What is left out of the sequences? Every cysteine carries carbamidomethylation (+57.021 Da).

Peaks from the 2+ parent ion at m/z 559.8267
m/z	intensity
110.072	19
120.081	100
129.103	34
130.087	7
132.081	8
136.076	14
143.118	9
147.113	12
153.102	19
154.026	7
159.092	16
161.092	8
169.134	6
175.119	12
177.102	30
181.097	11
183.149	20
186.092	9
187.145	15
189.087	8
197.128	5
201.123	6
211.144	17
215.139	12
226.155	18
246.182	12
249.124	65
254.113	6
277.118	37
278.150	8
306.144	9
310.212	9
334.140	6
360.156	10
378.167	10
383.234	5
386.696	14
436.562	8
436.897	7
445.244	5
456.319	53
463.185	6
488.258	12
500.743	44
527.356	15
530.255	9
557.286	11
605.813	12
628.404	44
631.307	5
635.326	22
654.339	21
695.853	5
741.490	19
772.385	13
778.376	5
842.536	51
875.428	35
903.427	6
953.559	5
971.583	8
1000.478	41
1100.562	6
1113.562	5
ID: FETLTAPLVK
Est. probability: 0.99
Chemical formula: C53H87N11O15
Precursor error: +0.5 ppm
Explained intensity: 52%
Bond coverage: 8 of 9
Taxon: Saccharomyces cerevisiae
Order taken from the database: P7-L8
Fragment assignments: Imm-F (120.081), a2 (249.124), y4 (456.319), y8 (842.536), y6 (628.404), b2 (277.118), y1-H2O (129.103), PL-CO internal (183.149), y7 (741.490), PL internal (211.144), TL-CO internal (187.145), y5 (527.356), y1 (147.113), y2 (246.182), TL internal (215.139), b3 (378.167), b3-H2O (360.156), PLV internal (310.212), y9 (971.583), y1-NH3 (130.087), y9-H2O (953.559), TL-H2O internal (197.128)

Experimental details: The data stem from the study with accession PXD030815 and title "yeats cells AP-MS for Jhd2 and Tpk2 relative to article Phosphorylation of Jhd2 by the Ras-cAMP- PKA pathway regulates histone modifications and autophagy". Source species: Saccharomyces cerevisiae. Recorded for this sample: material: affinity-purified protein complexes from cell lysate; medium: YPD rich medium; time: grown to OD600 1.0; extract: anti-FLAG or IgG bead affinity purification, on-bead trypsin digest. Proteins were subjected to digestion with trypsin. Measured on Q Exactive HF (HCD).